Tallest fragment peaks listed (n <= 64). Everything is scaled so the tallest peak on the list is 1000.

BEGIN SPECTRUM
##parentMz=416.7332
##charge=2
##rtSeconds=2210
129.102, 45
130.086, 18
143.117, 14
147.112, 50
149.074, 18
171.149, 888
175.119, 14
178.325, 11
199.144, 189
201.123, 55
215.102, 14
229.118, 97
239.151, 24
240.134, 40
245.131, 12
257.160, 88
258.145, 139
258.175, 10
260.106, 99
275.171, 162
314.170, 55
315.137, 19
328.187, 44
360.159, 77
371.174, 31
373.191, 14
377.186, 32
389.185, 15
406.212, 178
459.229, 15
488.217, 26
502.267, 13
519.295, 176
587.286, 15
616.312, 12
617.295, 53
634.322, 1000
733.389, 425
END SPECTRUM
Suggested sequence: VVDLMQK
Confidence: very strong, 99%
Formula: C36H65N9O11S | Monoisotopic mass: 831.4524 Da | Precursor mass error: -0.7 ppm | Share of listed intensity explained: 95% | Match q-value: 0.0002 | Precursor neutral mass: 831.452 Da
Ions assigned:
y5: 634.322
a2: 171.149
y6: 733.389
b2: 199.144
y3: 406.212
y4: 519.295
y2: 275.171
y2-NH3: 258.145
int. MQ: 260.106
int. DL: 229.118
y2-H2O: 257.160
int. DLM: 360.159
b3: 314.170
int. DL-CO: 201.123
y5-NH3: 617.295
y1: 147.112
y1-H2O: 129.102
int. VDL: 328.187
int. DLMQ: 488.217
y1-NH3: 130.086
y3-NH3: 389.185
int. VDLM: 459.229
int. VD: 215.102
int. LMQ: 373.191
y4-NH3: 502.267
y5-H2O: 616.312
int. LM: 245.131

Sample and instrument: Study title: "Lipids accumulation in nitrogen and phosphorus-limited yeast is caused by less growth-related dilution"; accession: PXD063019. Species in the dataset: Yarrowia lipolytica and Rhodotorula toruloides. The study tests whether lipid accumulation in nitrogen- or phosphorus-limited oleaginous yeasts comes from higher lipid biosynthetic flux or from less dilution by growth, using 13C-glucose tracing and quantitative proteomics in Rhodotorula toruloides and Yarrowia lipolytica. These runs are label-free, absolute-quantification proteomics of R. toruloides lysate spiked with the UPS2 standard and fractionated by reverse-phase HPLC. Recorded for this sample: strain: IFO0880; material: cells; method: label-free data-dependent acquisition, Orbitrap Fusion Lumos. The protease used was trypsin. The spectra were recorded with HCD fragmentation.